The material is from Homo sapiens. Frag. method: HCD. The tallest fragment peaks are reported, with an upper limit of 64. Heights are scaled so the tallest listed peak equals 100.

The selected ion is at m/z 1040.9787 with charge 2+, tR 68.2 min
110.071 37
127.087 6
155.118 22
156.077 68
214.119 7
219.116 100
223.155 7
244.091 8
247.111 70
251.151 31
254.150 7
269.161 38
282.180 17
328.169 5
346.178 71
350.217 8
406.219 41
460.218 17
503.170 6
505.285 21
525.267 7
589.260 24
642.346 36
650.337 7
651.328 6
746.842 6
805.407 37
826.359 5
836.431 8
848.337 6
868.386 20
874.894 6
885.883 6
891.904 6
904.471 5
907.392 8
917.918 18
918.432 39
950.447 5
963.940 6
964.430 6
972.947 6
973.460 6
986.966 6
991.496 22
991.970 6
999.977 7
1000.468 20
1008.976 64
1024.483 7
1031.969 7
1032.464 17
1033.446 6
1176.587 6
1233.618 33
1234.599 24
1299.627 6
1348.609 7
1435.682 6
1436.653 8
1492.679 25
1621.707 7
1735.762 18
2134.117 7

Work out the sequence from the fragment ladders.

Taking the precursor at m/z 1040.9787 with its charge of 2+, we get a neutral mass of 2079.943 Da.

The y ions, taken from the C-terminus, build up from water plus a proton (19.018):
y1 156.077: +137.059 = H
y2 269.161: +113.084 = L/I
y3 406.219: +137.058 = H
y4 505.285: +99.066 = V
y5 642.346: +137.061 = H
y6 805.407: +163.061 = Y
y7 904.471: +99.064 = V
y8 991.496: +87.025 = S
y10 1176.587: +185.091 = possibly A + N, or G + Q (order not shown)
y11 1233.618: +57.031 = G
y13 1435.682: +202.064 = possibly A + M, or D + S (order not shown)
MH+ - last y ion: 645.27 = a gap, left open

The b series is read from the N-terminus and starts from a proton (1.007):
b2 247.111: +246.104 = possibly M(+15.99) + V (order not shown)
b3 346.178: +99.067 = V
b4 460.218: +114.040 = N
b5 589.260: +129.042 = E
b? 848.337: +259.077 = a gap, left open

The complement of y 1435.682 lies 57.02 from b 589.260: G

Reading, N- to C-terminus: [gap 246.104]VNEG[gap 202.064]G[gap 185.091]SVYHVHLH (unresolved stretches are given as masses). L stands for leucine or isoleucine, which have the same mass.

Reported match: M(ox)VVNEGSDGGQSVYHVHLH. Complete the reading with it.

M(ox)V accounts for the 246.104 gap (calc. 246.104).
SD accounts for the 202.064 gap (calc. 202.059).
GQ accounts for the 185.091 gap (calc. 185.080).
Calculated mass 2079.943 Da; observed 2079.943 Da.

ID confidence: 99%
Ion assignments: imm(H) = 110.071, y1 = 156.077, int VN = 214.119, a2 = 219.116, int NE = 244.091, b2 = 247.111, y2-H2O = 251.151, y2 = 269.161, b3-CH4SO = 282.180, b3-H2O = 328.169, b3 = 346.178, int VHL = 350.217, y3 = 406.219, b4 = 460.218, y4 = 505.285, b5-CH4SO = 525.267, b5 = 589.260, y5 = 642.346, y14++ = 746.842, y6 = 805.407, b8 = 848.337, y16++ = 868.386, y7 = 904.471, y17++ = 917.918, y8 = 991.496, parent-CH4SO++ = 1008.976, parent-H2O++ = 1031.969, parent-NH3++ = 1032.464, y10 = 1176.587, y11 = 1233.618, y12 = 1348.609, y13 = 1435.682, y14 = 1492.679, y15 = 1621.707, y16 = 1735.762